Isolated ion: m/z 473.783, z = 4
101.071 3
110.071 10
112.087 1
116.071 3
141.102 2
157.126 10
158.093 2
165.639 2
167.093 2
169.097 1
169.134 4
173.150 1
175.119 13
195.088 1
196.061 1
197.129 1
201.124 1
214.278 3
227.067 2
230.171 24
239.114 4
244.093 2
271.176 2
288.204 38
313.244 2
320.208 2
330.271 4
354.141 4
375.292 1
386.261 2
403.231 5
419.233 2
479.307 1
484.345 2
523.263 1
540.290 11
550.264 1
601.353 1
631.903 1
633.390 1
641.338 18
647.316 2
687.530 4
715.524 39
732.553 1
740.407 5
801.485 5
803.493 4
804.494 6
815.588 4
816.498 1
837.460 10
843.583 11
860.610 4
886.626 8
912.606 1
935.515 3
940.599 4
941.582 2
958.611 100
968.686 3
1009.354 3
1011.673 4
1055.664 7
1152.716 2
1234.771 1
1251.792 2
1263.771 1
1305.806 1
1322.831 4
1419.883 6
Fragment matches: y1 +R 175.119, y2 +L 288.204, y3 +D 403.231, y4 +H 540.290, y5 +T 641.338, y6 +V 740.407, y7 +P 837.460, y7++ 419.233, b2 +K(tmt)K(tmt) 715.524, b3 +Q 843.583, b4 +D 958.611, b4+++ 320.208, b5 +P 1055.664, b6 +P 1152.716, b7 +V 1251.792, y1-NH3 158.093, y2-NH3 271.176, y4-NH3 523.263, b4-H2O 940.599, b4-NH3 941.582, a1 330.271, a2 687.530, a3 815.588, internal-PV-CO 169.134, internal-PV 197.129, internal-VT 201.124, internal-TH 239.114, internal-QD 244.093, internal-THD 354.141, internal-PVTHD 550.264, internal-K(tmt)QD 601.353, internal-PPVTHD 647.316, Q immonium 101.071, H immonium 110.071, R-NH3 immonium 112.087, whole tag 230.171
Best match: K(tmt)K(tmt)QDPPVTHDLR
Conf.: moderate
Other contenders: (tmt)-KK(tmt)QDPPVTHDLR (very low)
Same sequence; the site is what is uncertain.
Neutral mass: 1891.103 Da

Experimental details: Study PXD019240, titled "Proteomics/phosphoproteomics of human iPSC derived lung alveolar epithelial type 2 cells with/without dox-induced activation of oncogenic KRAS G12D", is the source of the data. Taxonomy: Homo sapiens. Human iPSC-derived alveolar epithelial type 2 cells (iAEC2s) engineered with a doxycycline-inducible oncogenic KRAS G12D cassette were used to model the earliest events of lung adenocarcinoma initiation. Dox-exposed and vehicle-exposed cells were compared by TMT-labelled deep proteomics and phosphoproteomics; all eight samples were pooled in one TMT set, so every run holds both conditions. Sample conditions: strain: iPSC line with NKX2-1 GFP and SFTPC tdTomato reporters; material: iPSC-derived alveolar epithelial type 2 cells; genotype: doxycycline-inducible KRAS G12D in AAVS1; extract: whole proteome; tmt mix: doxycycline vs vehicle. Enzyme used for proteolysis: trypsin. Which instrument? Q Exactive HF-X. Where isotope peaks gave a fragment's charge, it was converted to its singly charged m/z.